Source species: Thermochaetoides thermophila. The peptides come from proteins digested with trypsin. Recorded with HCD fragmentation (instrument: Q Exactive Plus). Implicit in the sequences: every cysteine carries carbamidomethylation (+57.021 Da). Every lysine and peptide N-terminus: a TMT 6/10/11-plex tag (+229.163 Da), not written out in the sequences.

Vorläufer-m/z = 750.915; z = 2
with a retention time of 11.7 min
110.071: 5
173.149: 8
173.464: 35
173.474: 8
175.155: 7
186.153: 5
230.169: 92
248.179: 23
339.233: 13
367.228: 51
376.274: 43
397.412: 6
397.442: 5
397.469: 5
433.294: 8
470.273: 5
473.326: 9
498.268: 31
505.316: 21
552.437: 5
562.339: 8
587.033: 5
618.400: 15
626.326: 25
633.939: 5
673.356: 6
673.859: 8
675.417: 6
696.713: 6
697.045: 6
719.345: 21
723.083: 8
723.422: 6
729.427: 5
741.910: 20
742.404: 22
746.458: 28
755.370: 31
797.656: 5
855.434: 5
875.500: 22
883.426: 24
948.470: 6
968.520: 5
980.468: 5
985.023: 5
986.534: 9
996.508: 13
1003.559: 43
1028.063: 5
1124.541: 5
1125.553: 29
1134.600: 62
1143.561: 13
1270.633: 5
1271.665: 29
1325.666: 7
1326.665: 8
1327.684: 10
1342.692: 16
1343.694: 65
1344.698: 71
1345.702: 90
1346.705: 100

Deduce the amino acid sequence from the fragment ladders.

Precursor (2+) at m/z 750.915: neutral mass 1499.815 Da.

y ions: C-terminus first, starting mass water plus a proton (19.018):
y1 376.274: +357.256 = K(+229.16)
y2 505.316: +129.042 = E
y3 618.400: +113.084 = L/I
y4 746.458: +128.058 = Q
y5 875.500: +129.042 = E
y6 1003.559: +128.059 = Q
y7 1134.600: +131.041 = M
Taking the last y ion from MH+ leaves 366.22 = H with the terminal +229.16

Take a proton (1.007) as the start and read the b series from the N-terminus:
b1 367.228: +366.221 = H with the terminal +229.16
b2 498.268: +131.040 = M
b3 626.326: +128.058 = Q
b4 755.370: +129.044 = E
b5 883.426: +128.056 = Q
b6 996.508: +113.082 = L/I
b7 1125.553: +129.045 = E
The whole peptide (MH+ - H2O) lies 357.26 above the last b ion, matching K(+229.16)

The peptide assignment is HMQEQLEK, for which the calculated mass is 1499.817 Da. Caveat: nothing in these steps tells L from I.

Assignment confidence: 99%
Peak annotations: {"imm H": 110.071, "whole tag": 230.169, "a1+": 339.233, "b1+": 367.228, "y1+": 376.274, "a2+": 470.273, "b2+": 498.268, "y2+": 505.316, "y3+": 618.400, "b3+": 626.326, "y4-NH3+": 729.427, "p-H2O++": 741.910, "p-NH3++": 742.404, "y4+": 746.458, "b4+": 755.370, "a5+": 855.434, "y5+": 875.500, "b5+": 883.426, "a6+": 968.520, "y6-NH3+": 986.534, "b6+": 996.508, "y6+": 1003.559, "b7+": 1125.553, "y7+": 1134.600}